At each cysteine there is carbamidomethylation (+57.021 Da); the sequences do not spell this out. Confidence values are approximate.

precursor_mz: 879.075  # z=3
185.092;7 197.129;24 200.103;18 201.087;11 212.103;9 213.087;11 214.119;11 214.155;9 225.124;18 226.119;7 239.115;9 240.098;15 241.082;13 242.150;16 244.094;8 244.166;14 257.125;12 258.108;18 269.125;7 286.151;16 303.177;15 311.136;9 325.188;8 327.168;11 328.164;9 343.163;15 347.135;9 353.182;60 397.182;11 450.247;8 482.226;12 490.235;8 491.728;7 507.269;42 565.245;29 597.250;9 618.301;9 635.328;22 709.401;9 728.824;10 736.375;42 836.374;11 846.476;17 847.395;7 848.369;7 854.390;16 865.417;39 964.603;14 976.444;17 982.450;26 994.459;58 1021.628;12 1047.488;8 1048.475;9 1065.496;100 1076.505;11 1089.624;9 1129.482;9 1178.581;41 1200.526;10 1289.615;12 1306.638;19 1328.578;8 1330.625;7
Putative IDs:
#1 QLQEDKEQMAQQLAEETQGFQR (confident)
PTMs: none | Elemental formula: C109H175N33O41S | Monoisotopic mass: 2634.2344 Da | Explained intensity: 67% | Measured neutral mass: 2634.203 Da | Residues the ladder does not order: Q1-L2, Q3-Q11, Q21-R22
Identified fragments: y9 at 1065.496; b3-NH3 at 353.182; y8 at 994.459; y4 at 507.269; y6 at 736.375; y10 at 1178.581; y7 at 865.417; b8-NH3 at 982.450; y5 at 635.328; y11 at 1306.638; int QE at 258.108; int AQ at 200.103; b2-NH3 at 225.124; y8-H2O at 976.444; b7-NH3 at 854.390; y2-NH3 at 286.151; b2 at 242.150; int QE-H2O at 240.098; y2 at 303.177; int QQ at 257.125; y11-NH3 at 1289.615; b4-NH3 at 482.226; int AE at 201.087; y5-NH3 at 618.301; a2 at 214.155; y9-NH3 at 1048.475; b5-NH3 at 597.250; int AQQ at 328.164; y3 at 450.247; y9-H2O at 1047.488; b8-NH3++ at 491.728

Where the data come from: Organism: Felis catus. The sample: material: brain tissue; health: healthy. Proteolysis was carried out with trypsin. Acquisition details: instrument Q Exactive HF, fragmentation HCD.